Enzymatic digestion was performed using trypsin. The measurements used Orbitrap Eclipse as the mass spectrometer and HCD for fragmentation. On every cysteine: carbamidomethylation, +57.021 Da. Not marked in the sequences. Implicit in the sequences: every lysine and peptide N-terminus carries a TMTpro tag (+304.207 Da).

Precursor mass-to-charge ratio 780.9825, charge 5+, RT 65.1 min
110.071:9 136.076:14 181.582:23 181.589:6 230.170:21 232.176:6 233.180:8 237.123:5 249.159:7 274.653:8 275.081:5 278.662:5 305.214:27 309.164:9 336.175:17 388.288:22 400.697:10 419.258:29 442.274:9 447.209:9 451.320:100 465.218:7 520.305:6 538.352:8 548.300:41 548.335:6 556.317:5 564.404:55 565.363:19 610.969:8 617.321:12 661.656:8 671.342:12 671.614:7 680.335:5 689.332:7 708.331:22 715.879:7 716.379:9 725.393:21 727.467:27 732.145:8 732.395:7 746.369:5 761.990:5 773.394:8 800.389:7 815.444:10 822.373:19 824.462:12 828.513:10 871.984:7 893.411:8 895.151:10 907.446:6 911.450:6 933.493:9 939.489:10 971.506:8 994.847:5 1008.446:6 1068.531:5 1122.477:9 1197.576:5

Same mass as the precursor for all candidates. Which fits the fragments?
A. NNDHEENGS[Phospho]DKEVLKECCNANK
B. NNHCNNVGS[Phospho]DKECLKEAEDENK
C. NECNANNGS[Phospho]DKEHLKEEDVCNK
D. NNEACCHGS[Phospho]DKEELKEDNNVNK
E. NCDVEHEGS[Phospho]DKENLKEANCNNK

Choice C (NECNANNGS[Phospho]DKEHLKEEDVCNK). b and y ions with a match: 3 for A, 3 for B, 14 for C, 4 for D and 4 for E.

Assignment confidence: confident
What each peak is: {"immonium H": 110.071, "int(CN)": 275.081, "whole tag": 305.214, "b1": 419.258, "y1": 451.320, "a2": 520.305, "b2": 548.300, "y2-NH3": 548.335, "y2": 565.363, "a3": 680.335, "b3": 708.331, "y3": 725.393, "y8++": 815.444, "b4": 822.373, "y4": 824.462, "y9++": 871.984, "b5": 893.411, "y5": 939.489, "y6": 1068.531, "y7": 1197.576}